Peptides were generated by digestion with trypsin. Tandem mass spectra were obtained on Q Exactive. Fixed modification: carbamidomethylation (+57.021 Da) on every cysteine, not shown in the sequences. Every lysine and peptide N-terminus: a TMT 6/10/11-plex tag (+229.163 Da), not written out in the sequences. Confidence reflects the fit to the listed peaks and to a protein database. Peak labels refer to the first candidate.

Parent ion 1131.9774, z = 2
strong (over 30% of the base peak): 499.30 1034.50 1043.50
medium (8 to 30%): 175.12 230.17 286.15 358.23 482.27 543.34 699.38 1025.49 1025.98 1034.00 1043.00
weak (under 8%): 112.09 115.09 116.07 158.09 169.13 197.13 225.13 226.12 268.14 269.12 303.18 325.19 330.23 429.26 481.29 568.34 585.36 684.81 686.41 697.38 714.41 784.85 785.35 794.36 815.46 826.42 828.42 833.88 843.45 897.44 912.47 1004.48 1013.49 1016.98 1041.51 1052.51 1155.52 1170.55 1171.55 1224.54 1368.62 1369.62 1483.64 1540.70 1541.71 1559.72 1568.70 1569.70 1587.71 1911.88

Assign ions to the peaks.
R-17 immonium: 112.09
y1-17: 158.09
y1: 175.12
intact tag: 230.17
y2-17: 286.15
y2: 303.18
int. PVQ: 325.19
a1: 330.23
b1: 358.23
b2: 429.26
y4-18: 481.29
y4-17: 482.27
y4: 499.30
b3-17: 568.34
b3: 585.36
a4: 686.41
b4-17: 697.38
y6: 699.38
b4: 714.41
a5: 815.46
b5-17: 826.42
y7: 828.42
b5: 843.45
y8-98: 897.44
b6-98: 912.47
b7-98: 1041.51
y10-98: 1155.52
b8-98: 1170.55
b8-98 M+1: 1171.55

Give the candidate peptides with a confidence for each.
QAREES[+79.9663]EES[+79.9663]EAEPVQR
Match probability: 0.99

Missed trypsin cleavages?
1 missed: after R3.

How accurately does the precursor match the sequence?
The deviation from the calculated m/z of 1131.9776 is -0.1 ppm.